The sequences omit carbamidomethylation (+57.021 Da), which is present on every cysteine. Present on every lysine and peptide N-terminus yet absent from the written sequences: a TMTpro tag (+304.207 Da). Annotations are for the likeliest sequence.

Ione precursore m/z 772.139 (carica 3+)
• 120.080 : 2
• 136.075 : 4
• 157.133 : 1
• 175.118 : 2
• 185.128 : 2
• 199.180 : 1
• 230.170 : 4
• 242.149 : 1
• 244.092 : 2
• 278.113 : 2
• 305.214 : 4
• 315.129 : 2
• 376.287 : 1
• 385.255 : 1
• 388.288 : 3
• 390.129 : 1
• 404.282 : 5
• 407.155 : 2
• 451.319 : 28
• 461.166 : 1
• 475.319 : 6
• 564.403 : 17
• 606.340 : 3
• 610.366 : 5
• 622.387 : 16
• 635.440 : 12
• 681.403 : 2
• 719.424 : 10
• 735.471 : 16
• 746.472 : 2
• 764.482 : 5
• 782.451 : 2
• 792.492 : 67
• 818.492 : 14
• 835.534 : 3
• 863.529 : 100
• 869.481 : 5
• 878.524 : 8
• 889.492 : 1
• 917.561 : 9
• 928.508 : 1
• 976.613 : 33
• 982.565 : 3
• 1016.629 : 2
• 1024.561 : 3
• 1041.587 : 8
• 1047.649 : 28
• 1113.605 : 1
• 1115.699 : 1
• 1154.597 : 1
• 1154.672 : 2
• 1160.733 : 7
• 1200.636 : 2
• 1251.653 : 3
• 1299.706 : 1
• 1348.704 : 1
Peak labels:
m/z 451.319: y1 +K
m/z 564.403: y2 +L
m/z 635.440: y3 +A
m/z 764.482: y4 +E
m/z 878.524: y5 +N
m/z 1041.587: y6 +Y
m/z 1154.672: y7 +I
m/z 404.282: b1 +V
m/z 475.319: b2 +A
m/z 622.387: b3 +F
m/z 735.471: b4 +L
m/z 792.492: b5 +G
m/z 863.529: b6 +A
m/z 976.613: b7 +L
m/z 1047.649: b8 +A
m/z 1160.733: b9 +L
m/z 746.472: y4-H2O
m/z 1024.561: y6-NH3
m/z 376.287: a1
m/z 835.534: a6
m/z 157.133: internal AL-CO
m/z 185.128: internal AL
m/z 242.149: internal LGA
m/z 244.092: internal NE
m/z 278.113: internal YN
m/z 315.129: internal NEA
m/z 407.155: internal YNE
m/z 120.080: F immonium
m/z 136.075: Y immonium
m/z 305.214: intact tag
Sequence: VAFLGALALIYNEALK
ID confidence: 99%
Monoisotopic mass: 2313.3957 Da; Cleavages seen: 15 of 15; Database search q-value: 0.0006; Source protein: Protein S100-A6 (S100a6, P14069); Protein positions: 74-89; Organism: Mus musculus; Measured neutral mass: 2313.395 Da; Residues the ladder does not order: none

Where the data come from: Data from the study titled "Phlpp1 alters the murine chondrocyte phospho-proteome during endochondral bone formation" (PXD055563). Sample organism: Mus musculus. Conditions of this sample: material: chondrocytes; extract: total protein (unenriched); fraction: 11. The proteins underwent trypsin digestion. For these measurements the instrument was Orbitrap Fusion Lumos.